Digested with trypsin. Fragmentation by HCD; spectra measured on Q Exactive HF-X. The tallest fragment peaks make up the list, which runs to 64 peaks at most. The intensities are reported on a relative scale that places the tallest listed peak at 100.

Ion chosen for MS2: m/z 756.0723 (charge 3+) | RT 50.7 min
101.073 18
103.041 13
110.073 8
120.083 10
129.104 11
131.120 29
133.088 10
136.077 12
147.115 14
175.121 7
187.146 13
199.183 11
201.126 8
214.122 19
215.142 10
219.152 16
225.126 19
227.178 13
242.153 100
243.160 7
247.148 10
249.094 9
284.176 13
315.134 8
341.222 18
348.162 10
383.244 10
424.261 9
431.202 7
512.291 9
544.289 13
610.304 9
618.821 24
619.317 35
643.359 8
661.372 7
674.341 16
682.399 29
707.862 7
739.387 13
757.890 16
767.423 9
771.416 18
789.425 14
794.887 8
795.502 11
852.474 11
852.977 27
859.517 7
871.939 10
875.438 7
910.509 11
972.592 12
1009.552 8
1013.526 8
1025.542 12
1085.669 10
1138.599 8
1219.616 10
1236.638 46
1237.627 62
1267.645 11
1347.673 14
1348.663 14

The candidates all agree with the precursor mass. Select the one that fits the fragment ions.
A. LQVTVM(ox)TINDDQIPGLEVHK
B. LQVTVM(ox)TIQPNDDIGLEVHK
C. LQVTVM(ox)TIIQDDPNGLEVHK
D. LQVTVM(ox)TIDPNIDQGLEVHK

Answer: B, LQVTVM(ox)TIQPNDDIGLEVHK.

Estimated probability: 99%
Fragment assignments: 242.15 -> b2; 1236.64 -> y11; 619.32 -> y11^2+i; 682.40 -> y6; 618.82 -> y11^2; 225.13 -> b2-NH3; 101.07 -> Imm-Q; 771.42 -> b7-H2O; 341.22 -> b3; 674.34 -> y12-NH3^2; 789.43 -> b7; 147.12 -> y1; 1347.67 -> y12-NH3; 187.15 -> int(TI-CO); 284.18 -> y2; 739.39 -> y13^2; 1025.54 -> y9; 129.10 -> y1-H2O; 910.51 -> y8; 1219.62 -> y11-NH3; 215.14 -> int(TI); 348.16 -> int(TVM(ox)); 383.24 -> y3; 249.09 -> int(M(ox)T); 610.30 -> y11-NH3^2; 512.29 -> y4; 424.26 -> b4-H2O; 201.13 -> int(VT); 110.07 -> Imm-H